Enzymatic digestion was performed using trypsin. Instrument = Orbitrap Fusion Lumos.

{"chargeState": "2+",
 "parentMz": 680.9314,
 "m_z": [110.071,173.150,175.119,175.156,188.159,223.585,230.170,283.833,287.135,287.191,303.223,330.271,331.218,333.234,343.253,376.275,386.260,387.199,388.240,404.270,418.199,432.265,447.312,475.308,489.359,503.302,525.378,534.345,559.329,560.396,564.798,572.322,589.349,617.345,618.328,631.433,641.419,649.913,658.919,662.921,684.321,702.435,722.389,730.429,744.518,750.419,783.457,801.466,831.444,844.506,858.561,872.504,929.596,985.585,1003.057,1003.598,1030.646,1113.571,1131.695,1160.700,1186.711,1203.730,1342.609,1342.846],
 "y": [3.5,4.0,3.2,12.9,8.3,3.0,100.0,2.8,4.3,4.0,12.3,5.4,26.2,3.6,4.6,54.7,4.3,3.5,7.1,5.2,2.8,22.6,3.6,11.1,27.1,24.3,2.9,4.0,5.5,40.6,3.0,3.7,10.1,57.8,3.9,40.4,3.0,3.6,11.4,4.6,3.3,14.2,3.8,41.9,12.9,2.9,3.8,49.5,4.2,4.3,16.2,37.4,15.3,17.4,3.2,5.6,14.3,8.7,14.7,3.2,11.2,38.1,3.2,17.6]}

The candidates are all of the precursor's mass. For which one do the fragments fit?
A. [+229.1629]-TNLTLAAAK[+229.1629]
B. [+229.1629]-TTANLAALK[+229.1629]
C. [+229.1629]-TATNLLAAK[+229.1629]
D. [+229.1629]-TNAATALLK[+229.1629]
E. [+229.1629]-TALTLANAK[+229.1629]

The answer is B, [+229.1629]-TTANLAALK[+229.1629]. Matched b and y ions stand at 5 for A, 16 for B, 11 for C, 6 for D and 5 for E.

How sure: 99%
Peak assignments:
230.170 cleaved tag
617.345 b4
376.275 y1
801.466 b6
730.429 b5
560.396 y3
631.433 y4
872.504 b7
489.359 y2
331.218 b1
503.302 b3
432.265 b2
985.585 b8
858.561 y6
929.596 y7
1030.646 y8
702.435 a5
744.518 y5
303.223 a1
475.308 a3
589.349 a4
404.270 a2
287.135 int. TAN
844.506 a7
783.457 b6-H2O